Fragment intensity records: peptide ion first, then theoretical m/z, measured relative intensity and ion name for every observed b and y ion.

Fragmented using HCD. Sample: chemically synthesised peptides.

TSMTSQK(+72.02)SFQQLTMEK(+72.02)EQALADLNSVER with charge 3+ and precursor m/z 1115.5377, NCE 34
1804.875 : 12.1 <y15>; 1544.792 : 19.6 <y13>; 1344.675 : 32.1 <y12>; 1215.633 : 28.3 <y11>; 1087.574 : 46.5 <y10>; 1016.537 : 70.3 <y9>
903.453 : 100.0 <y8>; 836.389 : 14.4 <b14++>; 836.382 : 14.4 <b7>; 832.416 : 57.2 <y7>; 717.389 : 68.8 <y6>; 604.305 : 28.0 <y5>
490.262 : 15.9 <y4>; 304.162 : 13.2 <y2>; 175.119 : 88.3 <y1>

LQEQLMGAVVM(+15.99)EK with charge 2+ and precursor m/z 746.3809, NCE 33
1250.612 : 44.0 <y11>; 1216.606 : 3.5 <b11>; 1121.569 : 15.2 <y10>; 993.511 : 44.7 <y9>; 880.427 : 79.0 <y8>; 871.434 : 5.0 <b8>
749.386 : 82.4 <y7>; 692.365 : 12.4 <y6>; 689.839 : 10.2 <y12++>; 621.328 : 23.5 <y5>; 612.335 : 11.3 <b5>; 522.259 : 49.1 <y4>
499.251 : 18.8 <b4>; 423.191 : 50.7 <y3>; 371.193 : 43.3 <b3>; 276.155 : 9.6 <y2>; 242.150 : 100.0 <b2>; 147.113 : 37.5 <y1>

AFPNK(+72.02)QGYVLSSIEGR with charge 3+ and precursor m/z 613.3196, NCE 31
1522.786 : 0.1 <y13>; 1408.743 : 0.6 <y12>; 1364.684 : 0.8 <b12>; 1208.627 : 2.0 <y11>; 1190.620 : 1.3 <b10>; 1080.568 : 9.8 <y10>
1077.536 : 9.5 <b9>; 1023.547 : 2.0 <y9>; 978.468 : 15.6 <b8>; 860.484 : 17.4 <y8>; 832.420 : 1.4 <b15++>; 815.405 : 14.4 <b7>
810.423 : 4.8 <y14++>; 761.415 : 63.4 <y7>; 758.383 : 5.1 <b6>; 739.388 : 1.1 <b13++>; 648.331 : 100.0 <y6>; 630.325 : 13.1 <b5>
595.814 : 2.4 <b10++>; 561.299 : 38.1 <y5>; 539.272 : 3.7 <b9++>; 512.277 : 3.5 <y9++>; 489.738 : 1.4 <b8++>; 474.267 : 15.8 <y4>
408.206 : 4.0 <b7++>; 379.695 : 1.4 <b6++>; 361.183 : 20.5 <y3>; 324.669 : 0.2 <y6++>; 316.166 : 1.7 <b3>; 315.666 : 3.8 <b5++>
281.153 : 0.6 <y5++>; 237.637 : 2.7 <y4++>; 232.140 : 18.8 <y2>; 219.113 : 17.2 <b2>; 175.119 : 10.7 <y1>

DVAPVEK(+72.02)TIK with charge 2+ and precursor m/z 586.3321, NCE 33
957.562 : 30.3 <y8>; 886.524 : 100.0 <y7>; 789.472 : 36.5 <y6>; 690.403 : 38.9 <y5>; 561.361 : 14.4 <y4>; 479.284 : 11.4 <y8++>
443.766 : 89.3 <y7++>; 395.239 : 1.8 <y6++>; 361.245 : 7.4 <y3>; 286.140 : 10.9 <b3>; 260.197 : 2.6 <y2>; 215.103 : 85.0 <b2>
147.113 : 10.2 <y1>

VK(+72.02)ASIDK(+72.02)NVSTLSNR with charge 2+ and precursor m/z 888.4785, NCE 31
1476.765 : 55.0 <y13>; 1405.728 : 39.7 <y12>; 1318.696 : 11.5 <y11>; 1205.612 : 42.3 <y10>; 1099.599 : 3.1 <b9>; 1090.585 : 16.9 <y9>
1000.531 : 0.6 <b8>; 890.469 : 18.0 <y8>; 886.488 : 1.8 <b7>; 801.423 : 2.9 <b14++>; 776.426 : 10.8 <y7>; 686.372 : 4.1 <b6>
677.358 : 36.4 <y6>; 644.343 : 2.5 <b11++>; 590.326 : 15.3 <y5>; 489.278 : 17.0 <y4>; 458.261 : 11.1 <b4>; 376.194 : 33.0 <y3>
371.229 : 42.4 <b3>; 300.192 : 100.0 <b2>; 289.162 : 15.9 <y2>; 175.119 : 34.1 <y1>